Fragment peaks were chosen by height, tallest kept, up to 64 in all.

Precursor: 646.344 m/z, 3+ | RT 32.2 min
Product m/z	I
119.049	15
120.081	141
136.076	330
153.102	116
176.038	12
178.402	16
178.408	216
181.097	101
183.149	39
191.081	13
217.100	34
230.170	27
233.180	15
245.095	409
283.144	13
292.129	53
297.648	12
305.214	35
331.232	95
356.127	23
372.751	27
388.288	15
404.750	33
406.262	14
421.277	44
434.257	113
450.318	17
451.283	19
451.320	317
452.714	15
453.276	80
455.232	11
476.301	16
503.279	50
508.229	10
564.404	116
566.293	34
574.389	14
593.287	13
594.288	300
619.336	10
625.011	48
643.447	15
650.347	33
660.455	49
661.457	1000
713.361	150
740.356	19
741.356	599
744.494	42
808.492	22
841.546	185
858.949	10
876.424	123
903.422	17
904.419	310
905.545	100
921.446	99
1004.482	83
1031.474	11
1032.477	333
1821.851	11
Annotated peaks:
451.320  y1
564.404  y2
661.457  y3
331.232  y3²⁺
808.492  y4
404.750  y4²⁺
905.545  y5
453.276  y5²⁺
434.257  b1
594.288  b2
741.356  b3
904.419  b4
1032.477  b5
643.447  y3-H2O
744.494  y4-CH4SO
372.751  y4-CH4SO²⁺
841.546  y5-CH4SO
421.277  y5-CH4SO²⁺
406.262  a1
566.293  a2
713.361  a3
876.424  a4
1004.482  a5
625.011  precursor-CH4SO³⁺
217.100  internal-PM[Oxidation]-CO
245.095  internal-PM[Oxidation]
292.129  internal-YQ
455.232  internal-PM[Oxidation]PL
120.081  immonium F
136.076  immonium Y
305.214  whole tag
Top candidate: [TMTpro]-EC[Carbamidomethyl]FYQPM[Oxidation]PLK[TMTpro] (high)
Modified residues: a TMTpro tag on the N-terminus, carbamidomethylation on C2, oxidation on M7 and a TMTpro tag on K10
Monoisotopic mass: 1936.0084 Da
Share of listed intensity explained: 83%
Backbone bonds with an ion: 9 of 9
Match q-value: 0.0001
Protein match: Transmembrane emp24 domain-containing protein 5 (TMED5, Q9Y3A6)
Protein's organism: Homo sapiens
Precursor neutral mass: 1936.010 Da
Order not shown by the fragments: none

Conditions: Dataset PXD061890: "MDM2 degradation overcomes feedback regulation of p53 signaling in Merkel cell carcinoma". The sample was taken from Homo sapiens. The peptides result from digestion with trypsin. Recorded with HCD fragmentation (instrument: Orbitrap Fusion Lumos).